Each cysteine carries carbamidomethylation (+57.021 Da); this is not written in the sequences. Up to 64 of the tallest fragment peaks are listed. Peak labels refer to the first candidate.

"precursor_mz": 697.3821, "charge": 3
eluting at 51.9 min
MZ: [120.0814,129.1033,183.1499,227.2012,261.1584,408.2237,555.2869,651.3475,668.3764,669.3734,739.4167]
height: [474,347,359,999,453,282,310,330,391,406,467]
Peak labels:
y2 261.1584
y3 408.2237
y4 555.2869
y6 739.4167
b7 668.3764
b7-NH3 651.3475
a2 129.1033
Imm-F 120.0814
Call: VGQGVINPLSSEAVALFFNK (highly likely, 90%)
Mods: none; Molecular formula: C96H152N24O28; Theoretical neutral mass: 2089.1208 Da; Precursor error: +1.8 ppm

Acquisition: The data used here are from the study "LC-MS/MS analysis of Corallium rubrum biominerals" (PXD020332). The sample was taken from Corallium rubrum. The study characterises the proteins of the organic matrix of the two calcite biominerals of the Mediterranean red coral, the axial skeleton and the sclerites, to understand octocoral biomineralization and its evolution. Pooled axial skeleton and sclerite material was decalcified and split into acid-soluble and acid-insoluble organic matrix fractions, each analysed once by LC-MS/MS. Experimental condition: material: sclerites; extract: insoluble organic matrix (acetic acid insoluble); setting: aquarium-cultured colonies, 18 °C seawater. Protein digestion was performed with trypsin. Spectrometer: Q Exactive HF.